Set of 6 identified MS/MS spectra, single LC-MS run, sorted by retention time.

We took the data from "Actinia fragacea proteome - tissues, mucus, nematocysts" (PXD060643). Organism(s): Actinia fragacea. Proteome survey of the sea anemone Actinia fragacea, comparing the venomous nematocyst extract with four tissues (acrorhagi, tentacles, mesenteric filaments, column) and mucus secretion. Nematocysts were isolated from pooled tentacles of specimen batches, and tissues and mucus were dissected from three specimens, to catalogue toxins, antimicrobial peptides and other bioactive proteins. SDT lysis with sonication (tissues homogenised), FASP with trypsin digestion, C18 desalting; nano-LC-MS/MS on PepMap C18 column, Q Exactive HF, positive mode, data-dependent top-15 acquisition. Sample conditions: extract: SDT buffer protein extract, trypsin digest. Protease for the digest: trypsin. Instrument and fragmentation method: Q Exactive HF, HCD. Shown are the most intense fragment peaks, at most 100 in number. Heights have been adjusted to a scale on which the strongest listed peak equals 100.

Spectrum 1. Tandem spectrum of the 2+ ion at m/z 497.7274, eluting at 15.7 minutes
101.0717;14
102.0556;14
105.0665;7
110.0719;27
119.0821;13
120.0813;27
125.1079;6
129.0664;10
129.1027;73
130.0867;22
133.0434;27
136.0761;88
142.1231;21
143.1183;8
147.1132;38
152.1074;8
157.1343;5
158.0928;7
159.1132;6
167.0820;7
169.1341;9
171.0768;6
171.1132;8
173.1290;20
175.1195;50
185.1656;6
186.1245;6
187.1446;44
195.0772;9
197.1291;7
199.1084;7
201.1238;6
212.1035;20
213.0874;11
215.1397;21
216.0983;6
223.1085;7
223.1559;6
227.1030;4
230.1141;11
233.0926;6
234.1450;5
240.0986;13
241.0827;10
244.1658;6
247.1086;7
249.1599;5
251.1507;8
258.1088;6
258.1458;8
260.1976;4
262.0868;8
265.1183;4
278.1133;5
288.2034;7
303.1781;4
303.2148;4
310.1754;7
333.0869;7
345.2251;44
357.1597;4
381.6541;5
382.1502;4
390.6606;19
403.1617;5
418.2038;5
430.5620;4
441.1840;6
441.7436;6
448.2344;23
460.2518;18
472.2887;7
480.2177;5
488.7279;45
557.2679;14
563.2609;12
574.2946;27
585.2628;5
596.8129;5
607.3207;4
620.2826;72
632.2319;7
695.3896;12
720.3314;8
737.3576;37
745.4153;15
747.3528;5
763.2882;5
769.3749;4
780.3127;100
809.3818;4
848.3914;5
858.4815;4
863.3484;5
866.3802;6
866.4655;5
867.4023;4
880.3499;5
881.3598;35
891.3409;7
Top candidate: LTC[Carbamidomethyl]GDC[Carbamidomethyl]IR
Chance of being right: 99%
Mods: carbamidomethylation on C3 and carbamidomethylation on C6
Calculated mass: 993.4372 Da
Protein: Integrin beta (LOC116296725, A0A6P8I7I9)
Ion assignments:
- imm C(cam), 133.0434
- y1-NH3, 158.0928
- y1, 175.1195
- a2, 187.1446
- b2-H2O, 197.1291
- b2, 215.1397
- y2, 288.2034
- int(C[Carbamidomethyl]GD), 333.0869
- b3-H2O, 357.1597
- y6-H2O 2+, 381.6541
- y6-NH3 2+, 382.1502
- y6 2+, 390.6606
- y7 2+, 441.1840
- y3, 448.2344
- y4, 563.2609
- y5, 620.2826
- y6-NH3, 763.2882
- y6, 780.3127
- y7-H2O, 863.3484
- y7, 881.3598

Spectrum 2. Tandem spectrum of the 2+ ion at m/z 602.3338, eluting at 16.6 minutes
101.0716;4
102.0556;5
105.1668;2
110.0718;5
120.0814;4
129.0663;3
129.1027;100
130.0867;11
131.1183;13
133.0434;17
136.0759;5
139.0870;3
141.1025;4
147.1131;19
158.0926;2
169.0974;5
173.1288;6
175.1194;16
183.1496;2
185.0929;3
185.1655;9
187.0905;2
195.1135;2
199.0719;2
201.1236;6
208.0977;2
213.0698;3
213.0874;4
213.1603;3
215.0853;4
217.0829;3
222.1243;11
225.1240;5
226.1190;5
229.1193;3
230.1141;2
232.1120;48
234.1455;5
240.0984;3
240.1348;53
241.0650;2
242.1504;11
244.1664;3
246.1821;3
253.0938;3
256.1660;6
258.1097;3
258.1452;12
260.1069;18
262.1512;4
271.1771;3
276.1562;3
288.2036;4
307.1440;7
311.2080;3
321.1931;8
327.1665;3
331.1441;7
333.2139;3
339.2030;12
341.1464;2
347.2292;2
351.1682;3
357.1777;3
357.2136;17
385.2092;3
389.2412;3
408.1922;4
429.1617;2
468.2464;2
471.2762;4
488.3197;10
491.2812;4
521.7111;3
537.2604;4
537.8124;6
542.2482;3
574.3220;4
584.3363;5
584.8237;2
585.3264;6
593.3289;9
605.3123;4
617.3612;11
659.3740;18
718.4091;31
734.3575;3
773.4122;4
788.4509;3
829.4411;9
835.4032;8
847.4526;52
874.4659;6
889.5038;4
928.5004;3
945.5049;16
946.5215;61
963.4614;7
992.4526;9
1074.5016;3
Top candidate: EKVETETVIR
Chance of being right: 99%
Mods: none
Calculated mass: 1202.6507 Da
Protein: Major antigen-like (LOC116302485, A0A6P8ILG1)
Ion assignments:
- a1, 102.0556
- y1-NH3, 158.0926
- y1, 175.1194
- b2-H2O, 240.1348
- b2, 258.1452
- y2-NH3, 271.1771
- y2, 288.2036
- b3-H2O, 339.2030
- b3, 357.2136
- b4-H2O, 468.2464
- y4, 488.3197
- y9 2+, 537.8124
- precursor-H2O 2+, 593.3289
- y5, 617.3612
- y6, 718.4091
- y7-H2O, 829.4411
- y7, 847.4526
- y8, 946.5215

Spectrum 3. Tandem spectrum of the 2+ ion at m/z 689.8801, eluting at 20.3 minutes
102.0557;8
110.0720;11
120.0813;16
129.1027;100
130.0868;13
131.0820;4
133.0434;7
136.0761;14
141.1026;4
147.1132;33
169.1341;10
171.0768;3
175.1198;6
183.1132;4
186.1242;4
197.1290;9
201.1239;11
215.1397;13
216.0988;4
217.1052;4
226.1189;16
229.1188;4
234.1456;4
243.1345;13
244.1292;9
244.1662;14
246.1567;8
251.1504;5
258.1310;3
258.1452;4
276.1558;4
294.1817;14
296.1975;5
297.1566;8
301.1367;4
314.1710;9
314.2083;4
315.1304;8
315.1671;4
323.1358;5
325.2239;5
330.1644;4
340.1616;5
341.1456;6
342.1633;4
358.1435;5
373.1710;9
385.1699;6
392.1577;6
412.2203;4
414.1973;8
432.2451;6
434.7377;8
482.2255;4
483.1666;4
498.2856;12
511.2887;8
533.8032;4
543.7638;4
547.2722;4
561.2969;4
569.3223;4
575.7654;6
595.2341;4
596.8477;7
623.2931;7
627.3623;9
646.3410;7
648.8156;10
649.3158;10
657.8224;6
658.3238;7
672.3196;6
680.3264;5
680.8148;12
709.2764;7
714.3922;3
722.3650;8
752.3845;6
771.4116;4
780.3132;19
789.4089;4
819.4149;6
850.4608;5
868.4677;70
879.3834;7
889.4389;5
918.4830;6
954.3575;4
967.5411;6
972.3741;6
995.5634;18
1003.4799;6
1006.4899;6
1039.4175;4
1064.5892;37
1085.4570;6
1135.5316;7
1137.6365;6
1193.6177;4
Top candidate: ADKPVPGSPFHVK
Chance of being right: 99%
Mods: none
Calculated mass: 1377.7405 Da
Protein: Filamin-A-like (LOC116305872, A0A6P8IWE9)
Ion assignments:
- imm H, 110.0720
- imm F, 120.0813
- y1-H2O, 129.1027
- y1-NH3, 130.0868
- y1, 147.1132
- int(PVP), 294.1817
- b3-H2O, 297.1566
- b3, 315.1671
- int(KPV), 325.2239
- b4, 412.2203
- y8 2+, 434.7377
- b5, 511.2887
- y11 2+, 596.8477
- int(PGSPFH), 623.2931
- y5, 627.3623
- y6, 714.3922
- y7, 771.4116
- y8-H2O, 850.4608
- y8, 868.4677
- y9, 967.5411
- y10, 1064.5892

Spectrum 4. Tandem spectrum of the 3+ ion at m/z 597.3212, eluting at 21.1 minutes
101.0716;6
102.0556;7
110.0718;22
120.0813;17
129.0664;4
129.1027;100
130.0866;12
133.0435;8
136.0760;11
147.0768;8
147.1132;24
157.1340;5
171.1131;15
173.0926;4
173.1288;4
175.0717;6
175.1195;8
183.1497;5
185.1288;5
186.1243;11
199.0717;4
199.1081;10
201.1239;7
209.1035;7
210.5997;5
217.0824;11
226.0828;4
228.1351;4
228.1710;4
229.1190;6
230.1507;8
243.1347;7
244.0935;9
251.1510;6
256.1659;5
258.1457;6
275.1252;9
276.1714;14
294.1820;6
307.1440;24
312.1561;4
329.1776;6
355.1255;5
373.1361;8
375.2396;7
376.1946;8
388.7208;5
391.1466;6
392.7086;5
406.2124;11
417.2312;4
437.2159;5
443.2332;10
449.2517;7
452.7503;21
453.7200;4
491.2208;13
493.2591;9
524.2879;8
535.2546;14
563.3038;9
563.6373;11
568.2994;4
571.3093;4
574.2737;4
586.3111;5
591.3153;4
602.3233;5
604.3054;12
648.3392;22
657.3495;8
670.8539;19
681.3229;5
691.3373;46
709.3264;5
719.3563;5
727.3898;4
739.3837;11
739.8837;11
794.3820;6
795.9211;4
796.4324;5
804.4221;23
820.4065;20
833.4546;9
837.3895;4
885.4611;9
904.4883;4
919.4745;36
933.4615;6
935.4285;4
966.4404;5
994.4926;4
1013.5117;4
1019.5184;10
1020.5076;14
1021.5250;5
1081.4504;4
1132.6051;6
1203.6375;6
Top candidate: TPLHHAIDAGKIEVC[Carbamidomethyl]K as its M+1 isotope
Chance of being right: 99%
Mods: carbamidomethylation on C15
Calculated mass: 1787.9352 Da
Protein: Myotrophin-like (LOC116307112, A0A6P8J7P5)
Ion assignments:
- imm E, 102.0556
- imm H, 110.0718
- y1-H2O, 129.1027
- y1-NH3, 130.0866
- imm C(cam), 133.0435
- y1, 147.1132
- a2, 171.1131
- b2, 199.1081
- int(DAG), 244.0935
- b3-H2O, 294.1820
- y2, 307.1440
- b6 2+, 329.1776
- y6 2+, 388.7208
- y3, 406.2124
- y7 2+, 417.2312
- int(HAID), 437.2159
- b8 2+, 443.2332
- b4, 449.2517
- y8 2+, 452.7503
- y13 3+, 493.2591
- y4, 535.2546
- y15 3+, 563.3038
- y15 3+ M+1, 563.6373
- b5-H2O, 568.2994
- b11 2+, 571.3093
- b5, 586.3111
- precursor-NH3 3+, 591.3153
- y11 2+, 602.3233
- y5, 648.3392
- b6, 657.3495
- y12 2+, 670.8539
- y13 2+, 739.3837
- y13 2+ M+1, 739.8837
- y14 2+, 795.9211
- y7, 833.4546
- b8, 885.4611
- y8, 904.4883
- b10, 1013.5117
- y9, 1019.5184
- y10, 1132.6051
- y11, 1203.6375

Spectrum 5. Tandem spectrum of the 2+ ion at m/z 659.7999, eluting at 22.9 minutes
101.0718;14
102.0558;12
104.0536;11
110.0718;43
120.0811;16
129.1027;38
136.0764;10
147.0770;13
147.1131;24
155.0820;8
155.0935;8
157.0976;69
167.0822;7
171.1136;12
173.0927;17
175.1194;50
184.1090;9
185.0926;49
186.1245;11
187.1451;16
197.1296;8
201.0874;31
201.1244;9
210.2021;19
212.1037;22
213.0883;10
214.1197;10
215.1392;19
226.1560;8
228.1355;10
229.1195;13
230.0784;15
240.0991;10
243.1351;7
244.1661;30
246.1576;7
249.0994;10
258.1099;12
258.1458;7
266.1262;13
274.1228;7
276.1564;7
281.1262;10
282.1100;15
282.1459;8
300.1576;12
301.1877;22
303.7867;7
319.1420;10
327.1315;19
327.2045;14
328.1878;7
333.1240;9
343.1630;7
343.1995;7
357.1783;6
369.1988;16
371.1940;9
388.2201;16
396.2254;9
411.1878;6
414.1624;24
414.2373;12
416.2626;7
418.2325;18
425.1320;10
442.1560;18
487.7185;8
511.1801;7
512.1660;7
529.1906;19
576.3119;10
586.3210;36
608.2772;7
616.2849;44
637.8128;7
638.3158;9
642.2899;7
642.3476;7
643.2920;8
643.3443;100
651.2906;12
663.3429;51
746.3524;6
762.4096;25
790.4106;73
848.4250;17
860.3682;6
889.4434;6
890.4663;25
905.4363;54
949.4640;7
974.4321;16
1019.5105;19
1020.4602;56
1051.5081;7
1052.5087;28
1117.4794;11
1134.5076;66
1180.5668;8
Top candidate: SPNDDFGPTSGPK
Chance of being right: 99%
Mods: none
Calculated mass: 1317.5837 Da
Protein: Lipoxygenase homology domain-containing protein 1-like (LOC116308302, A0A6P8J4E4)
Ion assignments:
- imm F, 120.0811
- y1-H2O, 129.1027
- y1, 147.1131
- int(GP), 155.0820
- a2, 157.0976
- b2-H2O, 167.0822
- int(PN-CO), 184.1090
- b2, 185.0926
- int(PN), 212.1037
- y2-H2O, 226.1560
- int(ND), 230.0784
- y2, 244.1661
- b3-H2O, 281.1262
- b3-NH3, 282.1100
- y3, 301.1877
- int(PND), 327.1315
- int(GPTS), 343.1630
- y4-NH3, 371.1940
- y4, 388.2201
- b4, 414.1624
- int(PNDD), 442.1560
- b5-H2O, 511.1801
- b5-NH3, 512.1660
- b5, 529.1906
- y6, 586.3210
- y12 2+, 616.2849
- y7, 643.3443
- precursor-NH3 2+, 651.2906
- y8, 790.4106
- y9, 905.4363
- y10, 1020.4602
- y11-NH3, 1117.4794
- y11, 1134.5076

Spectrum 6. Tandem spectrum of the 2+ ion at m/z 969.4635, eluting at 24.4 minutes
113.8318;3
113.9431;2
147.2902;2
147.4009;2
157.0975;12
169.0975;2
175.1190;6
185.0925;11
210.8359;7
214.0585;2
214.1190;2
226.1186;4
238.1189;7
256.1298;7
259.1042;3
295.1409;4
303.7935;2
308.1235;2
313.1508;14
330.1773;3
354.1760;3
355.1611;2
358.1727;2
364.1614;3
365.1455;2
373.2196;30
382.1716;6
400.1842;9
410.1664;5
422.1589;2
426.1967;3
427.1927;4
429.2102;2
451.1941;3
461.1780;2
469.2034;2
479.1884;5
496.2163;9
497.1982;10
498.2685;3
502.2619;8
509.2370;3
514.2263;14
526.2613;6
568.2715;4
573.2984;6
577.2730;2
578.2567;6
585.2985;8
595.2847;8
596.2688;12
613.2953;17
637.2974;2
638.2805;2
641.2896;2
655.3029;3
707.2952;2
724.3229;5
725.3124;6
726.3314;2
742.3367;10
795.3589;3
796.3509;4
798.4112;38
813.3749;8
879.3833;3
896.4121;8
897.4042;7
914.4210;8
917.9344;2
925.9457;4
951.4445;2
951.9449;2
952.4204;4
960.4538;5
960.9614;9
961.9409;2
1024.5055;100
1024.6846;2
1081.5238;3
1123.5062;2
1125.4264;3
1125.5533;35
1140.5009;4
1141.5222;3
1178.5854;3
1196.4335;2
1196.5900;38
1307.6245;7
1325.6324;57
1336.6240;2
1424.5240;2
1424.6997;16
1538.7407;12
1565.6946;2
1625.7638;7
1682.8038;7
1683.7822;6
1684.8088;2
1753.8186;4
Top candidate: SPAGSNVEATPEPQAEPTR
Chance of being right: 99%
Mods: none
Calculated mass: 1936.9126 Da
Protein: Band 4.1-like protein 1 (LOC116288924, A0A6P8HGD4)
Ion assignments:
- a2, 157.0975
- int(PA), 169.0975
- y1, 175.1190
- b2, 185.0925
- int(NV), 214.1190
- int(PQ), 226.1186
- b3-H2O, 238.1189
- b3, 256.1298
- int(GSN), 259.1042
- b4-H2O, 295.1409
- b4, 313.1508
- int(EPQ), 355.1611
- int(GSNV), 358.1727
- y3, 373.2196
- b5-H2O, 382.1716
- b5, 400.1842
- int(EPQA), 426.1967
- int(PAGSN), 427.1927
- b6-H2O, 496.2163
- b6-NH3, 497.1982
- y4, 502.2619
- b6, 514.2263
- int(PAGSNV), 526.2613
- y5, 573.2984
- a7, 585.2985
- b7-H2O, 595.2847
- b7-NH3, 596.2688
- b7, 613.2953
- b8-H2O, 724.3229
- b8-NH3, 725.3124
- b8, 742.3367
- b9-H2O, 795.3589
- b9-NH3, 796.3509
- y7, 798.4112
- b9, 813.3749
- b10-H2O, 896.4121
- b10, 914.4210
- y18 2+, 925.9457
- precursor-H2O 2+, 960.4538
- precursor-H2O 2+ M+1, 960.9614
- y9, 1024.5055
- y10, 1125.5533
- y11-H2O, 1178.5854
- y11, 1196.5900
- y12-H2O, 1307.6245
- y12, 1325.6324
- y13, 1424.6997
- y14, 1538.7407
- b16, 1565.6946
- y15, 1625.7638
- y16, 1682.8038